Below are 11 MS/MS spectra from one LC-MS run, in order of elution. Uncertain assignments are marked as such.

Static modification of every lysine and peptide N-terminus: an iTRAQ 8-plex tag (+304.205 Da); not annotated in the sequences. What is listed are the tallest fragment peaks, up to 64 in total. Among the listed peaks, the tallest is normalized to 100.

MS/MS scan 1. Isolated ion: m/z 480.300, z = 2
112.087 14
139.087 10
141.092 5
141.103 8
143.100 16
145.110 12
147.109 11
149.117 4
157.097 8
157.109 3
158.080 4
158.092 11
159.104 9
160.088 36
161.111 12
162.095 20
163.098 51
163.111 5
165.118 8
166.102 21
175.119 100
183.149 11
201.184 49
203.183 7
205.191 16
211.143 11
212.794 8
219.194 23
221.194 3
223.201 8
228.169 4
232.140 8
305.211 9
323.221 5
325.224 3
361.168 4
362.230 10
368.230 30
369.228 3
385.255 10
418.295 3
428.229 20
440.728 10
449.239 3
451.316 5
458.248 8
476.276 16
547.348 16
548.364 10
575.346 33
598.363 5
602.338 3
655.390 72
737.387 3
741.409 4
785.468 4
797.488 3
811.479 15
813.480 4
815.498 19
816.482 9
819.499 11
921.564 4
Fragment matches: [(175.119, "y1"), (385.255, "y3"), (598.363, "y6"), (362.230, "b1"), (476.276, "b3"), (575.346, "b4"), (785.468, "b6"), (157.109, "y1-18"), (158.092, "y1-17"), (368.230, "y3-17"), (547.348, "a4"), (112.087, "immonium R-17"), (305.211, "whole tag")]
Possible identities:
#1 GGGVPLR - 0.70
#2 something unlisted - 0.30

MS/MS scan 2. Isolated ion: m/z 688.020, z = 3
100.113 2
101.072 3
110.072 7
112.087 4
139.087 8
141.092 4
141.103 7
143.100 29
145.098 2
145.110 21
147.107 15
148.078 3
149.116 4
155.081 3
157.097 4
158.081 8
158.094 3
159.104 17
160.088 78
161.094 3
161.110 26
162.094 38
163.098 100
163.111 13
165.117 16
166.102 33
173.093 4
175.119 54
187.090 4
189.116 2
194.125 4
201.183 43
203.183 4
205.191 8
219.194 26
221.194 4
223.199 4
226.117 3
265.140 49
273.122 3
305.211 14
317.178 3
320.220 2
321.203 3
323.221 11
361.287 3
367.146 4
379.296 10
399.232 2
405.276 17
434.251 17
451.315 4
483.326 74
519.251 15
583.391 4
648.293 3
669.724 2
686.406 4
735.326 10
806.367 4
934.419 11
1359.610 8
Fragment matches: [(175.119, "y1"), (519.251, "y5"), (648.293, "y6"), (735.326, "y7"), (806.367, "y8"), (934.419, "y10"), (1359.610, "y15"), (434.251, "b1"), (158.094, "y1-17"), (273.122, "y2-17"), (686.406, "b3-17"), (112.087, "immonium R-17"), (305.211, "whole tag")]
Possible identities:
#1 ELRPGAAEGAASEGTADR - 0.90
Modifications: only the fixed ones | Matched intensity: 17% | Species: Acanthochromis polyacanthus

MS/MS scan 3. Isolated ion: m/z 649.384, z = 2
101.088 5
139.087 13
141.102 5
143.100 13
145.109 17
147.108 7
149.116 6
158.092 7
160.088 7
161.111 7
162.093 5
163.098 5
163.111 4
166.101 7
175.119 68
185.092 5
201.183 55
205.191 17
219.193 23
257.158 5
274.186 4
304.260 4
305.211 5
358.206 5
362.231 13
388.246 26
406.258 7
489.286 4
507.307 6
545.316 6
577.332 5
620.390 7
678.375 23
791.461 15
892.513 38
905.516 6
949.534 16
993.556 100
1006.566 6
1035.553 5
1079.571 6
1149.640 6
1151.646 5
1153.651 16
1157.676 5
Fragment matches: [(175.119, "y1"), (274.186, "y2"), (577.332, "y5"), (678.375, "y6"), (791.461, "y7"), (892.513, "y8"), (406.258, "b1"), (507.307, "b2"), (620.390, "b3"), (158.092, "y1-17"), (257.158, "y2-17"), (358.206, "y3-17"), (905.516, "b6-18"), (1006.566, "b7-18"), (305.211, "whole tag")]
Possible identities:
#1 TTITTTTVR - 0.99
Modifications: only the fixed ones | Matched intensity: 33% | Species: Acanthochromis polyacanthus

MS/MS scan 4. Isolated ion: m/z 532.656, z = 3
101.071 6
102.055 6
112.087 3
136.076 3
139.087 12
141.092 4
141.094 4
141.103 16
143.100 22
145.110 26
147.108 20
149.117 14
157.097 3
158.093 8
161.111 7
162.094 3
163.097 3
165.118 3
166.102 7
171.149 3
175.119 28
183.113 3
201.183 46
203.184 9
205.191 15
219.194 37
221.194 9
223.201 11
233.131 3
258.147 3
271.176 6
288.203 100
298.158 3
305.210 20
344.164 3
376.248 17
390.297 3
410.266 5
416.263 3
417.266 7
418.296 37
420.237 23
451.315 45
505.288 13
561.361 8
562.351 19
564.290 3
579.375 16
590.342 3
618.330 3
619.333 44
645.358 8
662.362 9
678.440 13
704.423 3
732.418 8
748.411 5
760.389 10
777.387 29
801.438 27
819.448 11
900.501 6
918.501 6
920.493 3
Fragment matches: [(451.315, "y1"), (579.375, "y2"), (678.440, "y3"), (376.248, "b1"), (505.288, "b2"), (619.333, "b3"), (732.418, "b4"), (819.448, "b5"), (561.361, "y2-18"), (562.351, "y2-17"), (801.438, "b5-18"), (900.501, "b6-18"), (704.423, "a4"), (101.071, "immonium Q"), (102.055, "immonium E"), (305.210, "whole tag")]
Possible identities:
#1 AENISVVQK - 0.99
Modifications: only the fixed ones | Matched intensity: 31% | Species: Acanthochromis polyacanthus

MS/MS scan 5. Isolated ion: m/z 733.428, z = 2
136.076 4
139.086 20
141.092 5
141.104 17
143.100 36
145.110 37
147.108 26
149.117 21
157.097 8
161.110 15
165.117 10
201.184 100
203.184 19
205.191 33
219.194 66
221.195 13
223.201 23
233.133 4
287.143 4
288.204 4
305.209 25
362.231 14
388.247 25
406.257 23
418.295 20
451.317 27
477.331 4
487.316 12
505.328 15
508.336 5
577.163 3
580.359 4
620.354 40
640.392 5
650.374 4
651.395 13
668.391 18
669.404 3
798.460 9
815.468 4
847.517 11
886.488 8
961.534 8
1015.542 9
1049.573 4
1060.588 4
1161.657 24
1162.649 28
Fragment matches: [(451.317, "y1"), (580.359, "y2"), (651.395, "y3"), (798.460, "y4"), (961.534, "y5"), (1060.588, "y6"), (406.257, "b1"), (505.328, "b2"), (668.391, "b3"), (815.468, "b4"), (886.488, "b5"), (1015.542, "b6"), (487.316, "b2-18"), (650.374, "b3-18"), (477.331, "a2"), (640.392, "a3"), (136.076, "immonium Y")]
Possible identities:
#1 TVYFAEK - 0.99
Modifications: only the fixed ones | Matched intensity: 20%

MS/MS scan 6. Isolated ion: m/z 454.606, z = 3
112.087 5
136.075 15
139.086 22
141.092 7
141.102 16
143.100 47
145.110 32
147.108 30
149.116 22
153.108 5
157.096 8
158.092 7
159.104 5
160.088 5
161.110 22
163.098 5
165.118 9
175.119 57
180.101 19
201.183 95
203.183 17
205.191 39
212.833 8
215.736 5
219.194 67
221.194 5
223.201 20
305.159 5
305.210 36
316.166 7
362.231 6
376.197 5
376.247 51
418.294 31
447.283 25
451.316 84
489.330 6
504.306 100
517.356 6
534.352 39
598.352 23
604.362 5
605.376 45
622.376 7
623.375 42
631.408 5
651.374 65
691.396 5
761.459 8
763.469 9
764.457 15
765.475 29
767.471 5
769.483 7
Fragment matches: [(451.316, "y1"), (598.352, "y2"), (376.247, "b1"), (447.283, "b2"), (504.306, "b3"), (651.374, "b4"), (764.457, "b5"), (534.352, "y2-64"), (623.375, "a4"), (305.210, "whole tag")]
Possible identities:
#1 AAGFLM(+15.99)K - 0.99
Modifications: oxidation on M6 | Matched intensity: 38%

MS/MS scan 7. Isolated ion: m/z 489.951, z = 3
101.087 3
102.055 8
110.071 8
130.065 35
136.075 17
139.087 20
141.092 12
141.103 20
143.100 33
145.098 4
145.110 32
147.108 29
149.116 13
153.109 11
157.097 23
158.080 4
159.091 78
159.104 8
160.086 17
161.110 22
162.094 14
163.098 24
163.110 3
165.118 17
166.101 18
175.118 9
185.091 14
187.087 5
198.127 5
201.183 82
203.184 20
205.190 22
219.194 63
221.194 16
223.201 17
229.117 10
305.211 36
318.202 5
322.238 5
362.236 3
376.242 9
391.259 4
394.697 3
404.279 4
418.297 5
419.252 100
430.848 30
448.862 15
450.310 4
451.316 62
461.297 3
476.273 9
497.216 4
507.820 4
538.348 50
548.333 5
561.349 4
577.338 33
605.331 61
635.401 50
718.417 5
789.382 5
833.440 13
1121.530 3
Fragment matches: [(451.316, "y1"), (538.348, "y2"), (635.401, "y3"), (318.202, "y3^2"), (419.252, "b1"), (605.331, "b2"), (718.417, "b3"), (833.440, "b4"), (391.259, "a1"), (577.338, "a2"), (159.091, "immonium W"), (305.211, "whole tag")]
Possible identities:
#1 NWLDPSK - 0.99
Modifications: only the fixed ones | Matched intensity: 39%

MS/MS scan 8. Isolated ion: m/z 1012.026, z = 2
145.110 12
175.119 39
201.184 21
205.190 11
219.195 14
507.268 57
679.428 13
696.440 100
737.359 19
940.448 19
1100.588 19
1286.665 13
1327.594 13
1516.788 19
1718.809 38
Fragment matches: [(175.119, "y1"), (696.440, "y6"), (1100.588, "y10"), (1516.788, "y14"), (507.268, "b2"), (737.359, "b4"), (1327.594, "b10")]
Possible identities:
#1 SDTESVTSSEPPILTR - 0.90
Modifications: only the fixed ones | Matched intensity: 66% | Species: Acanthochromis polyacanthus

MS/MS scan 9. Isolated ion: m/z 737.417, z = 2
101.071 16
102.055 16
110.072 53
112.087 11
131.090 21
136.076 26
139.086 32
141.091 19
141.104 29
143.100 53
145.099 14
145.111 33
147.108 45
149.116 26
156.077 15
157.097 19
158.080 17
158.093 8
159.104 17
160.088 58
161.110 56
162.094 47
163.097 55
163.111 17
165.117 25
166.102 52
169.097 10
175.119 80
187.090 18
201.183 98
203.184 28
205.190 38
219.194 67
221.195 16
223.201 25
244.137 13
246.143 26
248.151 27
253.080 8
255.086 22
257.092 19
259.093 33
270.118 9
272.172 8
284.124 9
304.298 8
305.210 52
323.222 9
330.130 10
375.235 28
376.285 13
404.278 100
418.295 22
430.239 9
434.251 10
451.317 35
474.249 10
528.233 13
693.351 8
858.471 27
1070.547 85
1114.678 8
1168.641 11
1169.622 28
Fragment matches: [(175.119, "y1"), (375.235, "y3"), (858.471, "y8"), (1070.547, "y10"), (404.278, "b1"), (158.093, "y1-17"), (376.285, "a1"), (112.087, "immonium R-17"), (305.210, "whole tag")]
Possible identities:
#1 VPDLSPADVTR - 0.90
Modifications: only the fixed ones | Matched intensity: 22% | Species: Acanthochromis polyacanthus

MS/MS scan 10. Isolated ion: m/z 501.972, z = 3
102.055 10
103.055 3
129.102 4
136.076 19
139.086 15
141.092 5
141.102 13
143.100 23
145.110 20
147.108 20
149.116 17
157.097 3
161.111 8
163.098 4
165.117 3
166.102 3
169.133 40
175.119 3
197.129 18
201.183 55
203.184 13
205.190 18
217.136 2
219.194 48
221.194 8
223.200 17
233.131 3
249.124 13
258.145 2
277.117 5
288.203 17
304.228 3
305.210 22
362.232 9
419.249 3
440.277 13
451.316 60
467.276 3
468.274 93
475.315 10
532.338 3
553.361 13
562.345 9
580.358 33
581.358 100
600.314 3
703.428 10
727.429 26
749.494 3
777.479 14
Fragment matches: [(451.316, "y1"), (580.358, "y2"), (727.429, "y3"), (468.274, "b1"), (581.358, "b2"), (777.479, "b4"), (562.345, "y2-18"), (440.277, "a1"), (553.361, "a2"), (169.133, "int(PV-28)"), (197.129, "int(PV)"), (249.124, "int(FE-28)"), (277.117, "int(FE)"), (102.055, "immonium E"), (136.076, "immonium Y"), (305.210, "whole tag")]
Possible identities:
#1 YLPVFEK - 0.99
Modifications: only the fixed ones | Matched intensity: 56% | Species: Acanthochromis polyacanthus

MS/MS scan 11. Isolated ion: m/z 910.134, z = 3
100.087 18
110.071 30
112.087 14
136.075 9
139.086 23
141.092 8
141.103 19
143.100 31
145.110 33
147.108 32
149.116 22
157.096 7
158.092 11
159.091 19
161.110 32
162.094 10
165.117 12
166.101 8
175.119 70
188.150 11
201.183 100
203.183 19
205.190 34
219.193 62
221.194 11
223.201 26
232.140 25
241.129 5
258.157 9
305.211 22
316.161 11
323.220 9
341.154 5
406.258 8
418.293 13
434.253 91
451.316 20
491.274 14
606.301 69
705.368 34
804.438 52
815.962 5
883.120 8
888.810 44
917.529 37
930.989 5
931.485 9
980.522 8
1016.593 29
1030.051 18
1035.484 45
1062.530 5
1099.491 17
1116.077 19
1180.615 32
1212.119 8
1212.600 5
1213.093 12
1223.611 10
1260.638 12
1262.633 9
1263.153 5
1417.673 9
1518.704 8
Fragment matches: [(175.119, "y1"), (1099.491, "y10"), (434.253, "b1"), (491.274, "b2"), (606.301, "b3"), (705.368, "b4"), (804.438, "b5"), (917.529, "b6"), (1016.593, "b7"), (158.092, "y1-17"), (258.157, "y2-64"), (1035.484, "y10-64"), (406.258, "a1"), (112.087, "immonium R-17"), (136.075, "immonium Y"), (159.091, "immonium W"), (305.211, "whole tag")]
Possible identities:
#1 EGDVVIVLTGWRPGSGYTNTM(+15.99)R - 0.85
#2 something unlisted - 0.15
Modifications: oxidation on M21 | Matched intensity: 39%

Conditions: Sampled organism(s): Acanthochromis polyacanthus. Sample details: material: whole brain; time: juvenile, 5 weeks old; extract: protein, tryptic peptides, SCX fractionated; mixed channels: control and elevated CO2 (short-term, long-term, inter-generational) for sensitive and tolerant parental phenotypes. Proteolysis: trypsin. Spectrometer: Q Exactive HF.